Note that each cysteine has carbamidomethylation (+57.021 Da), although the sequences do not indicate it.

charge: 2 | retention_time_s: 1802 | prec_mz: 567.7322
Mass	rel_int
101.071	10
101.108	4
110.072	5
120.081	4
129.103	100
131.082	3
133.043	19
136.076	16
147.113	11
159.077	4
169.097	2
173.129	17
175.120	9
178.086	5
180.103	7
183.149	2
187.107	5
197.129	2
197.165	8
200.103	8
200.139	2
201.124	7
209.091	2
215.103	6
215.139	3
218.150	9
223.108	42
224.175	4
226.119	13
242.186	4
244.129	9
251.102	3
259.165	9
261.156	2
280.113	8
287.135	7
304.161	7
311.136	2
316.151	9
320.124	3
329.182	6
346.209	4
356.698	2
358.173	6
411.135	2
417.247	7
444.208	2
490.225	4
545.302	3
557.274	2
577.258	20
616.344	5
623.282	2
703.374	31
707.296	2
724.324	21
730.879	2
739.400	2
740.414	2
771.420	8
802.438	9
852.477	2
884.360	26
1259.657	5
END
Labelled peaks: 175.120 [y1 +R], 304.161 [y2 +E], 490.225 [y4 +GE], 577.258 [y5 +S], 724.324 [y6 +F], 884.360 [y7 +C], 251.102 [b2 +SY], 411.135 [b3 +C], 287.135 [y2-NH3], 707.296 [y6-NH3], 223.108 [a2], 120.081 [immonium F], 133.043 [immonium C(cam)], 136.076 [immonium Y]
Best candidate: SYCFSGEER (99%)
Chemical formula: C47H67N13O18S
Theoretical neutral mass: 1133.4448 Da
Error: +4.5 ppm
Share of listed intensity explained: 32%
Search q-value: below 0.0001
Neutral mass: 1133.450 Da
Order not fixed by the main ion series: S1-Y2, G6-E7
Likely co-fragmented peptide: KLTVDVDKVSAQAQAK, charge 3, m/z 567.66; its peaks: 147.113 [y1], 218.150 [y2], 242.186 [b2], 346.209 [y3], 417.247 [y4], 545.302 [y5], 616.344 [y6], 703.374 [y7], 771.420 [b7], 802.438 [y8], 1259.657 [y12]

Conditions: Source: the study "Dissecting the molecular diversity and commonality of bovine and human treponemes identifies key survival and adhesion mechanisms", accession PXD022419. Recorded for this sample: material: cell pellet. The protease used was trypsin. The measurements were made on Q Exactive.